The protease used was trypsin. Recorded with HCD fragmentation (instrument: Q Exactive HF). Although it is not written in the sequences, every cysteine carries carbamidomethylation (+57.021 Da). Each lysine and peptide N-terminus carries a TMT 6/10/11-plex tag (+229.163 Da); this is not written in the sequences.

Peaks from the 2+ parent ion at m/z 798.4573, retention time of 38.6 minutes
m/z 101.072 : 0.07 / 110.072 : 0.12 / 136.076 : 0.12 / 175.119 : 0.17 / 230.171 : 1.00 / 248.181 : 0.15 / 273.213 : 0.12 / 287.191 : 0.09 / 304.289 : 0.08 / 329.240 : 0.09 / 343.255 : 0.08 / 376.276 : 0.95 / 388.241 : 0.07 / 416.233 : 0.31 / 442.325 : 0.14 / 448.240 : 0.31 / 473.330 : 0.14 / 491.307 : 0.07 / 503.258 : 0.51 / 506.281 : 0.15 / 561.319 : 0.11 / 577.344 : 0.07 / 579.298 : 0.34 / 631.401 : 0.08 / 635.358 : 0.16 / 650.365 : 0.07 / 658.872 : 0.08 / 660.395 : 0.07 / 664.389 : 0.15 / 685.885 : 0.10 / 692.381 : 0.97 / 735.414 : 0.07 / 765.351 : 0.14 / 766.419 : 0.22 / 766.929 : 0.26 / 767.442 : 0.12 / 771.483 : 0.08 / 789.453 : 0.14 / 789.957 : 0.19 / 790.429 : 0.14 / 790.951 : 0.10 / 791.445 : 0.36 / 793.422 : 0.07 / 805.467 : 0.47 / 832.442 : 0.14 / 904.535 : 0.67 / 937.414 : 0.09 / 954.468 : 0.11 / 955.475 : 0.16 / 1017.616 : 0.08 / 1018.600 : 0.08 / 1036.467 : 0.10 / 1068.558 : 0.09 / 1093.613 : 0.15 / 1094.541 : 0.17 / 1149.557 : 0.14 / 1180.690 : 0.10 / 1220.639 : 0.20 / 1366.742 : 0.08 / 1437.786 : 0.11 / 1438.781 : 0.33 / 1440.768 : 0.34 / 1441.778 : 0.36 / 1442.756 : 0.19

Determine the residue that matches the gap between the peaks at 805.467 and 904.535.
The match is valine (V): gap 99.068, residue mass 99.068.

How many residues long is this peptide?
Length: 11 residues.

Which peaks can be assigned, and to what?
- immonium Y, 136.076
- cleaved tag, 230.171
- b1+, 287.191
- y1+, 376.276
- a2+, 388.241
- b2+, 416.233
- y2+, 491.307
- b3+, 579.298
- y4+, 635.358
- a4+, 664.389
- b4+, 692.381
- p-H2O++, 789.453
- p-H2O++ isotope, 789.957
- y6+, 791.445
- b5+, 805.467
- b6+, 904.535
- y8+, 1017.616
- b10+, 1220.639

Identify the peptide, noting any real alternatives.
1) GEYILVGGSDK, 0.99

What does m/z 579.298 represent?
At m/z 579.298: b3+, corresponding to the first 3 residues (GEY), charge 1+.

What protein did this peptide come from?
Intraflagellar transport protein 122 homolog (Ift122, A0ABK0LHF1), residues 303 to 313.